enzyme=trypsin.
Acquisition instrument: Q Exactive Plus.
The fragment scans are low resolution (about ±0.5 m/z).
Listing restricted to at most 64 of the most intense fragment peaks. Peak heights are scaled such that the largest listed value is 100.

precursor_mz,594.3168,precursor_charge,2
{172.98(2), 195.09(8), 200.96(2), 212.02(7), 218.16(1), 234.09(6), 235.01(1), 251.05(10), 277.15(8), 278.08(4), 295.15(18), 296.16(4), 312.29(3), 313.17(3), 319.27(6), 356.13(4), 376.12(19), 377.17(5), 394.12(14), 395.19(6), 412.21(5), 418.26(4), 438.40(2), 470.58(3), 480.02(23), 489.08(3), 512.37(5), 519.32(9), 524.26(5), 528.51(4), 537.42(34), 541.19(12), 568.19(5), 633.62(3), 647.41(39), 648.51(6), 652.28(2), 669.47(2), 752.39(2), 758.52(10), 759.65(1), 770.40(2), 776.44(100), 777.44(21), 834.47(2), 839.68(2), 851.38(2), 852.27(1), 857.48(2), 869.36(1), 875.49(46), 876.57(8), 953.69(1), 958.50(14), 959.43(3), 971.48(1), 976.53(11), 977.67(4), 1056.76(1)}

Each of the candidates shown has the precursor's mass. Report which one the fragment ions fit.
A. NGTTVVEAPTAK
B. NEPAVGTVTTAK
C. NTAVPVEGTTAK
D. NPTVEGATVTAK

D = NPTVEGATVTAK. Match counts for b and y ions: 4 for A, 9 for B, 4 for C and 19 for D.

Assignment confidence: almost certain
Annotated peaks:
776.44 → y8
875.49 → y9
647.41 → y7
537.42 → y11 2+
480.02 → y10-H2O 2+
777.44 → y8 isotope
295.15 → b3-H2O
394.12 → b4-H2O
958.50 → y10-H2O
541.19 → b5
976.53 → y10
519.32 → y5
876.57 → y9 isotope
195.09 → b2-NH3
212.02 → b2
319.27 → y3
648.51 → y7 isotope
524.26 → b5-NH3
412.21 → b4
418.26 → y4
977.67 → y10 isotope
313.17 → b3
851.38 → b9-H2O
438.40 → y9 2+
857.48 → y9-H2O
669.47 → b7
752.39 → b8-H2O
770.40 → b8
652.28 → b7-NH3
218.16 → y2
852.27 → b9-H2O isotope